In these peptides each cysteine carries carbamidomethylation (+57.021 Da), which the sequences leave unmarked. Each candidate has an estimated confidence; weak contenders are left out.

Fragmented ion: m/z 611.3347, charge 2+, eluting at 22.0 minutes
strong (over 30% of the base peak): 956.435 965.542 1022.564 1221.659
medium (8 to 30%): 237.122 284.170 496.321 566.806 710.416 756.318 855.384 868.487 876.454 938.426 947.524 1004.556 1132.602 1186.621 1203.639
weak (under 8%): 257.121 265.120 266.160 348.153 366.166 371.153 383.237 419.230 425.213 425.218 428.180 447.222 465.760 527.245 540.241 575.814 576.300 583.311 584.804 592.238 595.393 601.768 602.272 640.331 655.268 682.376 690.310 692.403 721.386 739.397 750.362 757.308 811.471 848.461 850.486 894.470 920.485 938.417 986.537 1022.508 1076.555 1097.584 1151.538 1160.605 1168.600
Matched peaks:
  1022.564 y10
  965.542 y9
  1221.659 precursor
  868.487 y8
  1132.602 y11-H2O
  710.416 y6
  1004.556 y10-H2O
  947.524 y9-H2O
  284.170 y2
  566.806 y11-H2O²⁺
  496.321 y4
  811.471 y7
  383.237 y3
  595.393 y5
  257.121 b3
  266.160 y2-H2O
  583.311 internal PGTDVL
  920.485 b10-H2O
  575.814 y11²⁺
  371.153 internal PGTD
  692.403 y6-H2O
  850.486 y8-H2O
Shortlist:
1. AQGPGTDVLVHK 99%
Modified residues: none; Bond coverage: 10 of 11; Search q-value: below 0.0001; Protein match: OmpW family outer membrane cation channel (ompW, A0A0H3C811); Precursor neutral mass: 1220.655 Da
Another precursor seems to contribute: TYTVTDDSYR (2+, m/z 610.78): b2 265.120, b3 366.166, y3 425.213, y4 540.241, y5 655.268, y6 756.318, y7 855.384, y8 956.435

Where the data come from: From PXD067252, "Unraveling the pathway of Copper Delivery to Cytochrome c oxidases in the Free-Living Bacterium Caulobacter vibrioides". Taxon: Caulobacter vibrioides NA1000. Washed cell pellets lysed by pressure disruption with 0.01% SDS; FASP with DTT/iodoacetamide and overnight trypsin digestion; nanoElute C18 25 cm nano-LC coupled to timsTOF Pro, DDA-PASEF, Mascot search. Digestion: trypsin. Instrument of acquisition: timsTOF Pro.